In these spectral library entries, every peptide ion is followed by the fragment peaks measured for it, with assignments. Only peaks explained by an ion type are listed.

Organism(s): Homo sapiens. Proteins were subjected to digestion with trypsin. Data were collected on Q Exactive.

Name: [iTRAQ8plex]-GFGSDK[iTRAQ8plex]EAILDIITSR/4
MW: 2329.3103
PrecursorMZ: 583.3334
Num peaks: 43
102.055 22 imm. E
112.087 5 imm. R-NH3
157.134 12 AI-CO internal
158.092 17 y1-NH3
175.119 44 y1
185.128 5 AI internal
189.087 6 TS internal
199.180 17 IL-CO internal
201.088 5 EA internal
201.123 28 LD-CO internal
215.139 8 IT internal
227.175 9 IL internal
229.118 22 LD internal
245.124 18 y2-NH3
262.151 15 y2
342.202 17 ILD internal
346.172 20 y3-NH3
362.230 63 b1
363.198 61 y3
458.272 6 y4-H2O
459.258 7 y4-NH3
476.283 87 y4
481.304 18 a2
509.299 41 b2
562.347 14 K[iTRAQ8plex]E internal
566.321 26 b3
589.367 85 y5
591.842 5 b6-H2O++
600.841 41 b6++
635.349 7 b4-H2O
653.349 8 b4
665.363 96 b7++
686.383 10 y6-H2O
692.378 7 b8-NH3++
700.881 96 b8++
704.393 100 y6
750.373 5 b5-H2O
757.422 22 b9++
768.380 28 b5
817.477 63 y7
871.481 20 b11++
930.559 17 y8
1001.597 8 y9
Confidence in the match: very strong